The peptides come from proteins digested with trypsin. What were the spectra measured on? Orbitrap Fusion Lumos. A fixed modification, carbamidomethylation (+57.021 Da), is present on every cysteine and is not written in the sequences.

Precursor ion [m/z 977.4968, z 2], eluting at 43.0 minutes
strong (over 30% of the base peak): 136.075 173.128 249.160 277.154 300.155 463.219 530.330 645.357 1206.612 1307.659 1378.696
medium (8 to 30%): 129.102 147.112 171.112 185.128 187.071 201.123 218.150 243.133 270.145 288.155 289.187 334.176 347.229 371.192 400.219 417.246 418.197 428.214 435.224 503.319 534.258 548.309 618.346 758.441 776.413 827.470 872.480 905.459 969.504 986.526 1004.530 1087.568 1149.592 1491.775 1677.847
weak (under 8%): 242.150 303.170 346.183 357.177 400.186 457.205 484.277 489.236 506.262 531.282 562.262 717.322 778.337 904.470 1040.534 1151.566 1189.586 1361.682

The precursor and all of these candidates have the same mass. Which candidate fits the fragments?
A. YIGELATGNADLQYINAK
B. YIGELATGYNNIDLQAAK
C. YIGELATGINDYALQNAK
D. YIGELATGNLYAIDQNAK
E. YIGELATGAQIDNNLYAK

Chosen: B (YIGELATGYNNIDLQAAK).

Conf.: almost certain
Assigned peaks:
| m/z | ion |
|---|---|
| 249.16 | a2 |
| 136.08 | imm. Y |
| 300.16 | int IGE |
| 1307.66 | y12 |
| 277.15 | b2 |
| 645.36 | y6 |
| 1206.61 | y11 |
| 1378.70 | y13 |
| 530.33 | y5 |
| 463.22 | b4 |
| 334.18 | b3 |
| 201.12 | y2-NH3 |
| 986.53 | y9 |
| 289.19 | y3 |
| 417.25 | y4 |
| 147.11 | y1 |
| 371.19 | int GELA |
| 187.07 | int GE |
| 129.10 | y1-H2O |
| 218.15 | y2 |
| 435.22 | a4 |
| 1491.78 | y14 |
| 1149.59 | y10 |
| 758.44 | y7 |
| 872.48 | y8 |
| 1677.85 | y16 |
| 400.22 | y4-NH3 |
| 185.13 | int LA |
| 969.50 | y9-NH3 |
| 428.21 | int DLQA |
| 171.11 | int IG |
| 243.13 | int EL |
| 1361.68 | y13-NH3 |
| 457.21 | int NNID |
| 357.18 | int DLQ |
| 242.15 | int LQ |
| 1189.59 | y11-NH3 |